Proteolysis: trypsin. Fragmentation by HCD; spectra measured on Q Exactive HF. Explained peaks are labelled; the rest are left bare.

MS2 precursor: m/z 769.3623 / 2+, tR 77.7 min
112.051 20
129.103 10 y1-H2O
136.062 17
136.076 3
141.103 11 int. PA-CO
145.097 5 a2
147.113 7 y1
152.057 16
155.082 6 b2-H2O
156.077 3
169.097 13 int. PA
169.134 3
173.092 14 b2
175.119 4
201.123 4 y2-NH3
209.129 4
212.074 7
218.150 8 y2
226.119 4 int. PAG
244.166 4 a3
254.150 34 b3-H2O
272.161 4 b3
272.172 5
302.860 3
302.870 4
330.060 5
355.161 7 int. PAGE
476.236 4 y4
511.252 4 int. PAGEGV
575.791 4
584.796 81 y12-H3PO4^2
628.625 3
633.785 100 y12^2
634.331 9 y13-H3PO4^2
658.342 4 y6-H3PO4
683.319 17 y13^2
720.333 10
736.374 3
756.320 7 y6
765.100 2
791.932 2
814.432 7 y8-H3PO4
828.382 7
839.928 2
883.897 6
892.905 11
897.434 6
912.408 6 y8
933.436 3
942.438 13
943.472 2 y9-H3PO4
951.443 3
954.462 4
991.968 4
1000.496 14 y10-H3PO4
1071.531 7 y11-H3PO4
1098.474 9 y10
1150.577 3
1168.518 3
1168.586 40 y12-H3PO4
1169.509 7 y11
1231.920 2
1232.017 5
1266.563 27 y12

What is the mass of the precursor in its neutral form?
Computed: 1536.710 Da. Method: (m/z − 1.00728) × 2.

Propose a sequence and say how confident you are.
ATVPAGEGVS[+79.9663]LEEAK, 0.99